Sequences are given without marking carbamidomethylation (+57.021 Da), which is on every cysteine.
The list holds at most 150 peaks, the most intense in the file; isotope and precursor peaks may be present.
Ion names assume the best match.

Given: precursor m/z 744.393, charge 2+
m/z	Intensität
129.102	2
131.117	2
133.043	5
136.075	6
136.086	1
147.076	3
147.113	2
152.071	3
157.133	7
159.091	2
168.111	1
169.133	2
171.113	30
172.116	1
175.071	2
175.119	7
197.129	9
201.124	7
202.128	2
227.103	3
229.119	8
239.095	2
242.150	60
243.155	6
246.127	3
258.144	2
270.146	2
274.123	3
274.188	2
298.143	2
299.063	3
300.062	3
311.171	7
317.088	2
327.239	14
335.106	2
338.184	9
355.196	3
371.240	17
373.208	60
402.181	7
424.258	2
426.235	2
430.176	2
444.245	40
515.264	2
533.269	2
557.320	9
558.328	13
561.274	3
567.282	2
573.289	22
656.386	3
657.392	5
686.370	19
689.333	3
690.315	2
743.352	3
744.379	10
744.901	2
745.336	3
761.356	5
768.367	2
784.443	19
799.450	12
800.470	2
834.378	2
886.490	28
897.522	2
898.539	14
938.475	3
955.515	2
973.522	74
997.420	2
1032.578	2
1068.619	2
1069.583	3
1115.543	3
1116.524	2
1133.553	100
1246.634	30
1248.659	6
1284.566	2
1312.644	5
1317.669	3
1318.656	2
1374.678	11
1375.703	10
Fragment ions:
  147.11 y1 +K
  373.21 y3 +PE
  444.25 y4 +A
  573.29 y5 +E
  686.37 y6 +L
  799.45 y7 +L
  886.49 y8 +S
  973.52 y9 +S
  1133.55 y10 +C
  567.28 y10²⁺
  1246.63 y11 +L
  1317.67 y12 +A
  1374.68 y13 +G
  171.11 b2 +IG
  242.15 b3 +A
  515.26 b5 +LC
  689.33 b7 +SS
  129.10 y1-H2O
  258.14 y2-H2O
  355.20 y3-H2O
  426.24 y4-H2O
  955.52 y9-H2O
  1115.54 y10-H2O
  1116.52 y10-NH3
  147.08 int. SS-CO
  175.07 int. SS
  201.12 int. SL
  227.10 int. PE
  246.13 int. LC-CO
  274.12 int. LC
  402.18 int. GALC
  133.04 immonium C(cam)
  172.12 b2 iso1
  202.13 int. SL iso1
  243.16 b3 iso1
Match: IGALCSSLLEAPEK (prob. 99%)
Chemical formula: C64H110N16O22S | Intensity explained: 68%

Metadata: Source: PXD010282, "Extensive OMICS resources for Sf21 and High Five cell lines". Organisms in this study: Spodoptera frugiperda and Trichoplusia ni. Sample conditions: strain: High Five; material: cells; extract: tryptic peptides, high pH reversed-phase prefractionated; method: MaxQuant Andromeda peak list, HCD FTMS. enzyme=trypsin. The software merged each recognised isotope cluster into one peak at charge 1.